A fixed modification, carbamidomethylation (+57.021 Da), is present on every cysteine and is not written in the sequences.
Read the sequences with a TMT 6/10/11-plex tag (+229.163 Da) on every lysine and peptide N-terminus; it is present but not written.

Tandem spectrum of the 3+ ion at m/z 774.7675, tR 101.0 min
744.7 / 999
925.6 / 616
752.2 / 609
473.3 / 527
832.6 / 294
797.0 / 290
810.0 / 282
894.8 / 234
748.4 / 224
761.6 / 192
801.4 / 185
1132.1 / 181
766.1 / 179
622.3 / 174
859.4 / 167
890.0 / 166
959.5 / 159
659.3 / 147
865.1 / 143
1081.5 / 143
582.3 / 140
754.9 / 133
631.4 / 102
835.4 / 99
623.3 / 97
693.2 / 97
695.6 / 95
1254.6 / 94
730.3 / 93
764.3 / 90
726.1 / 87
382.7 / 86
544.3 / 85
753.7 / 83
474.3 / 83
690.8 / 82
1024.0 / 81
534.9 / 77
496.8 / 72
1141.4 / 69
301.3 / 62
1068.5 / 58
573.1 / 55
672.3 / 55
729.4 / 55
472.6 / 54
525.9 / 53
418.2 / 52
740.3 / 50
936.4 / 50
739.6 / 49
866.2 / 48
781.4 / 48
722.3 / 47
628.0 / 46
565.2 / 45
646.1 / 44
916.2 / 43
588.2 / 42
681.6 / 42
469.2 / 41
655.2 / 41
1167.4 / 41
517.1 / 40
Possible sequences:
* APAGPGTLSCLPVAAADAPK (confidence 99%)
Chemical formula: C97[13C]8H174N24[15N]2O30S; Calculated monoisotopic mass: 2321.2819 Da; Explained intensity: 45%; Bonds covered: 11 of 19; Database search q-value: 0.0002; Source protein: Rho GTPase-activating protein 20 (Arhgap20, Q6IFT4); Organism: Mus musculus; Neutral mass: 2321.281 Da
Identified fragments: 301.3 b1, 469.2 b3, 473.3 y2, 474.3 y2 iso1, 534.9 y9 2+, 544.3 y3, 582.3 y10-H2O 2+, 628.0 b11 2+, 659.3 y4, 726.1 b13 2+, 730.3 y5, 752.2 b14-H2O 2+, 761.6 b14 2+, 781.4 b7, 797.0 b15 2+, 801.4 y6, 832.6 b16 2+, 890.0 b17 2+ or y16-H2O 2+, 925.6 b18 2+, 1068.5 y9, 1141.4 b10, 1254.6 b11

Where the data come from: Sample from Mus musculus. Cleaved with trypsin. Fragmentation was done with CID. Expect fragment mass errors of up to 0.5 m/z.